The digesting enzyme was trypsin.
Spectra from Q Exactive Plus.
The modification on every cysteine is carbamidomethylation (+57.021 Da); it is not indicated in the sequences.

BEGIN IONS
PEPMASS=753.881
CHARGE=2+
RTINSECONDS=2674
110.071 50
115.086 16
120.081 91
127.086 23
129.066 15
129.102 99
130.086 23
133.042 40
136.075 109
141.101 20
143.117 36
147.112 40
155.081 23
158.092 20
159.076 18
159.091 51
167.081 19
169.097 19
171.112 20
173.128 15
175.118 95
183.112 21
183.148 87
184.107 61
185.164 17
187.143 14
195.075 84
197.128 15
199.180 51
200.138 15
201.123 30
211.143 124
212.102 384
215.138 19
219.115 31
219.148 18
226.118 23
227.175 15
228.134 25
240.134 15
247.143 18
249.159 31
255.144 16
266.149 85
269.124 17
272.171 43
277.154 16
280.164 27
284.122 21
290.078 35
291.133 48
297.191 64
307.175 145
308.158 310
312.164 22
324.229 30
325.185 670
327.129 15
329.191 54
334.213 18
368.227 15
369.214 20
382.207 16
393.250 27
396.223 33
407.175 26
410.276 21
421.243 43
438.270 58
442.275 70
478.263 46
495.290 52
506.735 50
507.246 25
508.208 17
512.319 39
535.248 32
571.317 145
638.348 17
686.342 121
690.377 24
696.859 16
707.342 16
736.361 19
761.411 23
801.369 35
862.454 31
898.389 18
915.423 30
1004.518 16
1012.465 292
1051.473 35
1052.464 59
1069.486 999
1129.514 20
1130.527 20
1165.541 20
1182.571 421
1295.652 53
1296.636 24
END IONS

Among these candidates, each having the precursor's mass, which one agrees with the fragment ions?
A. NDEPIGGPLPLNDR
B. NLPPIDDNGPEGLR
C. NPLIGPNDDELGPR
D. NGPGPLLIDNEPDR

C, that is, NPLIGPNDDELGPR.

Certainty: almost certain, 99%
Fragment assignments:
127.086: int GP-CO
143.117: int IG-CO
155.081: int GP
158.092: y1-NH3
171.112: int IG
175.118: y1
183.148: int PL-CO
184.107: a2
195.075: b2-NH3
199.180: int LI-CO
211.143: int PL
212.102: b2
227.175: int LI
255.144: y2-NH3
269.124: int GPN
272.171: y2
297.191: a3
307.175: b3-H2O
308.158: b3-NH3
312.164: y3-NH3
324.229: int PLI
325.185: b3
327.129: int PND
329.191: y3
382.207: int IGPN
410.276: a4
421.243: b4-NH3
438.270: b4
442.275: y4
478.263: b5-NH3
495.290: b5
506.735: y9++
535.248: y10++
571.317: y5
686.342: y6
696.859: y13++
801.369: y7
898.389: y8-NH3
1012.465: y9
1051.473: y10-H2O
1052.464: y10-NH3
1069.486: y10
1165.541: y11-NH3
1182.571: y11
1295.652: y12